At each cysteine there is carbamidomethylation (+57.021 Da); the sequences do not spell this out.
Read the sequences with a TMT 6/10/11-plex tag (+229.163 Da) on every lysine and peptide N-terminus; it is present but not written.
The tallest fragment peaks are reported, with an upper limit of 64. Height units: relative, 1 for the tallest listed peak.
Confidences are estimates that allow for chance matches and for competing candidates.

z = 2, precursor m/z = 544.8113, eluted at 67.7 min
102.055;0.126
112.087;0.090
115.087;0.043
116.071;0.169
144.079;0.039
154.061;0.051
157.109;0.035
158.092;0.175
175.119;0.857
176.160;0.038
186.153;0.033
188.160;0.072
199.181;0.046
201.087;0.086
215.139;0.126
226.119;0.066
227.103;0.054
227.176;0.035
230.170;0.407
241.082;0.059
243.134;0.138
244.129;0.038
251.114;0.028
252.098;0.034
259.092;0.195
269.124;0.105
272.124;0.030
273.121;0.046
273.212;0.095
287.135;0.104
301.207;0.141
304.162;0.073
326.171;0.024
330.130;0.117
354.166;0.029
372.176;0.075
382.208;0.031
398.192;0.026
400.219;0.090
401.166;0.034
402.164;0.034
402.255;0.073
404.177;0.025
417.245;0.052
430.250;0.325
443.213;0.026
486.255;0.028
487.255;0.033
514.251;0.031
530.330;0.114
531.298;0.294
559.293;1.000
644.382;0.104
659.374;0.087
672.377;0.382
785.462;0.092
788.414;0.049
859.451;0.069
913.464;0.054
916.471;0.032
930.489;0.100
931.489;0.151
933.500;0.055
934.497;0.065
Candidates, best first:
#1 AEELIER [95%]
Calculated mass: 1087.6076 Da
Explained intensity: 75%
Observed mass: 1087.608 Da
Fragment ions: {"Imm-E": 102.06, "Imm-R-NH3": 112.09, "y1-H2O": 157.11, "y1-NH3": 158.09, "y1": 175.12, "LI-CO internal": 199.18, "EL-CO internal": 215.14, "LI internal": 227.18, "tag ion": 230.17, "EE-H2O internal": 241.08, "EL internal": 243.13, "EE internal": 259.09, "a1": 273.21, "y2-NH3": 287.14, "b1": 301.21, "y2": 304.16, "EEL-H2O internal": 354.17, "EEL internal": 372.18, "y3-NH3": 400.22, "a2": 402.26, "y3": 417.25, "b2": 430.25, "y4": 530.33, "a3": 531.30, "b3": 559.29, "a4": 644.38, "y5": 659.37, "b4": 672.38, "b5": 785.46, "y6": 788.41}

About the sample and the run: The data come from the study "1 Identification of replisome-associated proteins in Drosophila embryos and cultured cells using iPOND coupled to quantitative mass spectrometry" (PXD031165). Sampled organism(s): Drosophila melanogaster. Conditions of this sample: material: whole embryos; time: 3-5 h after egg laying (post-MZT); extract: iPOND streptavidin pull-down of EdU-labelled nascent chromatin; multiplexed conditions: EdU pulse and thymidine chase replicates. The protease here was trypsin. Acquired with HCD fragmentation.